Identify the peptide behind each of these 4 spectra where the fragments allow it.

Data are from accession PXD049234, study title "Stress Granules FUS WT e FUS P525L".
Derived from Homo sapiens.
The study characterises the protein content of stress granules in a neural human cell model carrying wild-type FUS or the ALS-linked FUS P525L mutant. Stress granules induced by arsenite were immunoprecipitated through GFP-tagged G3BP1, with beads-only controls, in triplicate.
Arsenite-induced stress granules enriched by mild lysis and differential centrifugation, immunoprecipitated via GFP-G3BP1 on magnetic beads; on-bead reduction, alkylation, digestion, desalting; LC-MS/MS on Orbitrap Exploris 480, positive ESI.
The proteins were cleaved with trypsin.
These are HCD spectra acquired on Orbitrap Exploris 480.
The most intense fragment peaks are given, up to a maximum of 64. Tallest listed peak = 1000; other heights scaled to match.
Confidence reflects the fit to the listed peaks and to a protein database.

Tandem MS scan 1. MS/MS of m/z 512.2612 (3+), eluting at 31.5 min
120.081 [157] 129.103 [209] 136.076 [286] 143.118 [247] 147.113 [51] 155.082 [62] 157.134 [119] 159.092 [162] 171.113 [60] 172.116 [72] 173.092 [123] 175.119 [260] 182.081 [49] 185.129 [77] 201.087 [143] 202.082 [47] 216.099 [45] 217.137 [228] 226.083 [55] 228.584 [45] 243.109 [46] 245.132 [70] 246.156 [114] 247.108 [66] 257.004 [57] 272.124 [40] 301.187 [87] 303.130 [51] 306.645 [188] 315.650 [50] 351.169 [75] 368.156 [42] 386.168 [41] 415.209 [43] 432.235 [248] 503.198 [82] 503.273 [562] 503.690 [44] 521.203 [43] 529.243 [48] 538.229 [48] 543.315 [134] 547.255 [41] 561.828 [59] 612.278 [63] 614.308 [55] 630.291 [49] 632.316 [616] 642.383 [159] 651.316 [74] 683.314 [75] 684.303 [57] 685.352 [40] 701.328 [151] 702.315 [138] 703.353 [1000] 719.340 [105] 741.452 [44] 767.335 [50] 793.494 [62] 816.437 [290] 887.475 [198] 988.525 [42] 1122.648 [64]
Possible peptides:
1. MLSNTTAIAEAWAR | confident
Elemental formula: C66H107N19O21S
Mass error: +0.5 ppm
Ions assigned:
120.081 [157](?) 129.103 [209](?) 136.076 [286](?) 143.118 [247](?) 147.113 [51](?) 155.082 [62](internal TA-H2O) 157.134 [119](internal AI-CO) 159.092 [162](imm W) 171.113 [60](?) 172.116 [72](?) 173.092 [123](internal TA) 175.119 [260](y1) 182.081 [49](?) 185.129 [77](internal AI) 201.087 [143](internal AE) 202.082 [47](internal SN) 216.099 [45](internal NT) 217.137 [228](a2) 226.083 [55](?) 228.584 [45](?) 243.109 [46](?) 245.132 [70](b2) 246.156 [114](y2) 247.108 [66](?) 257.004 [57](?) 272.124 [40](internal AEA) 301.187 [87](?) 303.130 [51](internal SNT) 306.645 [188](?) 315.650 [50](?) 351.169 [75](?) 368.156 [42](?) 386.168 [41](?) 415.209 [43](y3-NH3) 432.235 [248](y3) 503.198 [82](?) 503.273 [562](y4) 503.690 [44](?) 521.203 [43](?) 529.243 [48](b5-H2O) 538.229 [48](?) 543.315 [134](?) 547.255 [41](b5) 561.828 [59](?) 612.278 [63](?) 614.308 [55](y5-H2O) 630.291 [49](b6-H2O) 632.316 [616](y5) 642.383 [159](?) 651.316 [74](?) 683.314 [75](?) 684.303 [57](?) 685.352 [40](?) 701.328 [151](b7-H2O) 702.315 [138](b7-NH3) 703.353 [1000](y6) 719.340 [105](b7) 741.452 [44](?) 767.335 [50](?) 793.494 [62](?) 816.437 [290](y7) 887.475 [198](y8) 988.525 [42](y9) 1122.648 [64](?)

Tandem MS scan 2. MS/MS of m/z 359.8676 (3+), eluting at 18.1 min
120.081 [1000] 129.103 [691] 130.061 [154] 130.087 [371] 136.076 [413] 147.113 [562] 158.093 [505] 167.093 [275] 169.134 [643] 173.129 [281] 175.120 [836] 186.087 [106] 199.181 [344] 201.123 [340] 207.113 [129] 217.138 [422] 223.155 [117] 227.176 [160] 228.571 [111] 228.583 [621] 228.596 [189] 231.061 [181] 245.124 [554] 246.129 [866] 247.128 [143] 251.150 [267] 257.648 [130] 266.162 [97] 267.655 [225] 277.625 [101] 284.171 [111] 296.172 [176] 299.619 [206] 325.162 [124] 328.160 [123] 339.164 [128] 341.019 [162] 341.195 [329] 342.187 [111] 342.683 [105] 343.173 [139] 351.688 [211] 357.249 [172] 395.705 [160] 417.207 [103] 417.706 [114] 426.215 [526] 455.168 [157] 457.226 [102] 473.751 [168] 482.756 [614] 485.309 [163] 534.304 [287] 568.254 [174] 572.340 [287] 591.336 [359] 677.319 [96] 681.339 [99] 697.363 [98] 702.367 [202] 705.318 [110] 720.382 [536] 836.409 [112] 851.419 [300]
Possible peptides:
1. ILMEH[Carbamidomethyl]IHK | possible
2. ILMEHIH[Carbamidomethyl]K | unlikely
The fragments leave the site open.
Ions assigned (top candidate):
120.081 [1000](?) 129.103 [691](y1-H2O) 130.061 [154](?) 130.087 [371](y1-NH3) 136.076 [413](?) 147.113 [562](y1) 158.093 [505](?) 167.093 [275](?) 169.134 [643](?) 173.129 [281](?) 175.120 [836](?) 186.087 [106](?) 199.181 [344](a2) 201.123 [340](?) 207.113 [129](?) 217.138 [422](?) 223.155 [117](?) 227.176 [160](b2) 228.571 [111](?) 228.583 [621](?) 228.596 [189](?) 231.061 [181](?) 245.124 [554](?) 246.129 [866](?) 247.128 [143](?) 251.150 [267](?) 257.648 [130](?) 266.162 [97](y2-H2O) 267.655 [225](?) 277.625 [101](?) 284.171 [111](y2) 296.172 [176](y4++) 299.619 [206](?) 325.162 [124](?) 328.160 [123](?) 339.164 [128](?) 341.019 [162](?) 341.195 [329](?) 342.187 [111](?) 342.683 [105](?) 343.173 [139](?) 351.688 [211](y5-H2O++) 357.249 [172](?) 395.705 [160](?) 417.207 [103](y6-H2O++) 417.706 [114](y6-NH3++) 426.215 [526](y6++) 455.168 [157](internal MEH[Carbamidomethyl]) 457.226 [102](?) 473.751 [168](y7-H2O++) 482.756 [614](y7++) 485.309 [163](?) 534.304 [287](?) 568.254 [174](internal LMEH[Carbamidomethyl]) 572.340 [287](?) 591.336 [359](y4) 677.319 [96](?) 681.339 [99](b5) 697.363 [98](?) 702.367 [202](y5-H2O) 705.318 [110](?) 720.382 [536](y5) 836.409 [112](?) 851.419 [300](y6)

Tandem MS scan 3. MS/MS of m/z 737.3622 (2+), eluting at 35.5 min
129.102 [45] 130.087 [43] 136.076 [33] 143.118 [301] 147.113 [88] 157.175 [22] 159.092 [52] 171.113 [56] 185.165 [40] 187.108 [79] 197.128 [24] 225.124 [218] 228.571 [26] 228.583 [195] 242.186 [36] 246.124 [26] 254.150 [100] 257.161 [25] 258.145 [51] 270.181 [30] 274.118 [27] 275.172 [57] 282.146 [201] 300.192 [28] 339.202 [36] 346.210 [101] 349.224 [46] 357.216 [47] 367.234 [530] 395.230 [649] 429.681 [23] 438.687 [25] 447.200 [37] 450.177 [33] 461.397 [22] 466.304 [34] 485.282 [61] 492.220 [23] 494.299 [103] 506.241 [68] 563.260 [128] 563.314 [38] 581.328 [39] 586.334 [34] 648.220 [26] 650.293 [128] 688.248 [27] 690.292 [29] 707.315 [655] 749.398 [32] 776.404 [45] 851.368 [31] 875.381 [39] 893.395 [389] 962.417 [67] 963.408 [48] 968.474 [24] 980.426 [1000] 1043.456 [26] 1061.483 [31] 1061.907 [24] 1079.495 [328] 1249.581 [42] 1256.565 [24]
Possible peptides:
1. LQ[Ammonia-loss]GIVSWGSGC[Carbamidomethyl]AQK | likely
Ions assigned:
129.102 [45](y1-H2O) 130.087 [43](y1-NH3) 136.076 [33](?) 143.118 [301](internal GI-CO) 147.113 [88](y1) 157.175 [22](?) 159.092 [52](imm W) 171.113 [56](internal GI) 185.165 [40](?) 187.108 [79](internal VS) 197.128 [24](a2) 225.124 [218](b2) 228.571 [26](?) 228.583 [195](?) 242.186 [36](?) 246.124 [26](internal SW-CO) 254.150 [100](a3) 257.161 [25](y2-H2O) 258.145 [51](y2-NH3) 270.181 [30](internal GIV) 274.118 [27](internal SW) 275.172 [57](y2) 282.146 [201](b3) 300.192 [28](internal IVS) 339.202 [36](?) 346.210 [101](y3) 349.224 [46](?) 357.216 [47](internal GIVS) 367.234 [530](a4) 395.230 [649](b4) 429.681 [23](?) 438.687 [25](y8-NH3++) 447.200 [37](y8++) 450.177 [33](?) 461.397 [22](?) 466.304 [34](a5) 485.282 [61](?) 492.220 [23](?) 494.299 [103](b5) 506.241 [68](y4) 563.260 [128](y5) 563.314 [38](b6-H2O) 581.328 [39](b6) 586.334 [34](?) 648.220 [26](?) 650.293 [128](y6) 688.248 [27](?) 690.292 [29](y7-NH3) 707.315 [655](y7) 749.398 [32](b7-H2O) 776.404 [45](?) 851.368 [31](?) 875.381 [39](y8-H2O) 893.395 [389](y8) 962.417 [67](y9-H2O) 963.408 [48](y9-NH3) 968.474 [24](?) 980.426 [1000](y9) 1043.456 [26](?) 1061.483 [31](y10-H2O) 1061.907 [24](?) 1079.495 [328](y10) 1249.581 [42](?) 1256.565 [24](?)

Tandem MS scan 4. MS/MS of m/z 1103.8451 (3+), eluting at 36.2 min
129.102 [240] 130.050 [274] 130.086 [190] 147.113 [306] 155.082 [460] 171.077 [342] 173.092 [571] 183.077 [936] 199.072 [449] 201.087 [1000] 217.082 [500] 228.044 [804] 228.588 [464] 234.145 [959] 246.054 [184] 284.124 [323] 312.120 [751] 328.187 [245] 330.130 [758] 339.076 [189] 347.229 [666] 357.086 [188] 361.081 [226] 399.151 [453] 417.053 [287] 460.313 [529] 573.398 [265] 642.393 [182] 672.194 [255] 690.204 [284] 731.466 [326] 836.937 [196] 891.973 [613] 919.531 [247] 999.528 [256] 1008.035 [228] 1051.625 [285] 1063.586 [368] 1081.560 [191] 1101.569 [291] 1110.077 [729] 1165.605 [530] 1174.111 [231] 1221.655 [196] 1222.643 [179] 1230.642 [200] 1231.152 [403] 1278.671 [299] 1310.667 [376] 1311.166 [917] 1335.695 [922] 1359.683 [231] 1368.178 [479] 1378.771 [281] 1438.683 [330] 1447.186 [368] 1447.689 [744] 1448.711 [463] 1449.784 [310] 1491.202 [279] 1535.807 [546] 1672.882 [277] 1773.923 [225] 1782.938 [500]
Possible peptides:
1. ESE[Dehydrated]SC[Carbamidomethyl]DC[Carbamidomethyl]LQGFQLTHSLGGGTGSGMGTLLISK | unlikely
2. ESES[Dehydrated]C[Carbamidomethyl]DC[Carbamidomethyl]LQGFQLTHSLGGGTGSGMGTLLISK | unlikely
3. ESESC[Carbamidomethyl]D[Dehydrated]C[Carbamidomethyl]LQGFQLTHSLGGGTGSGMGTLLISK | unlikely
4. E[Dehydrated]SESC[Carbamidomethyl]DC[Carbamidomethyl]LQGFQLTHSLGGGTGSGMGTLLISK | unlikely
The fragments leave the site open.
Ions assigned (top candidate):
129.102 [240](y1-H2O) 130.050 [274](?) 130.086 [190](y1-NH3) 147.113 [306](y1) 155.082 [460](?) 171.077 [342](?) 173.092 [571](?) 183.077 [936](?) 199.072 [449](b2-H2O) 201.087 [1000](?) 217.082 [500](b2) 228.044 [804](?) 228.588 [464](?) 234.145 [959](y2) 246.054 [184](?) 284.124 [323](?) 312.120 [751](?) 328.187 [245](?) 330.130 [758](?) 339.076 [189](?) 347.229 [666](y3) 357.086 [188](?) 361.081 [226](?) 399.151 [453](?) 417.053 [287](?) 460.313 [529](y4) 573.398 [265](y5) 642.393 [182](?) 672.194 [255](b6-H2O) 690.204 [284](b6) 731.466 [326](y7) 836.937 [196](y18++) 891.973 [613](?) 919.531 [247](y9) 999.528 [256](y21-NH3++) 1008.035 [228](y21++) 1051.625 [285](?) 1063.586 [368](y11) 1081.560 [191](y22++) 1101.569 [291](y23-NH3++) 1110.077 [729](y23++) 1165.605 [530](y24-NH3++) 1174.111 [231](y24++) 1221.655 [196](y13) 1222.643 [179](?) 1230.642 [200](y25++) 1231.152 [403](y25++ isotope) 1278.671 [299](y14) 1310.667 [376](y26++) 1311.166 [917](y26++ isotope) 1335.695 [922](y15) 1359.683 [231](?) 1368.178 [479](y27++) 1378.771 [281](?) 1438.683 [330](?) 1447.186 [368](?) 1447.689 [744](?) 1448.711 [463](?) 1449.784 [310](?) 1491.202 [279](?) 1535.807 [546](y17) 1672.882 [277](y18) 1773.923 [225](y19) 1782.938 [500](?)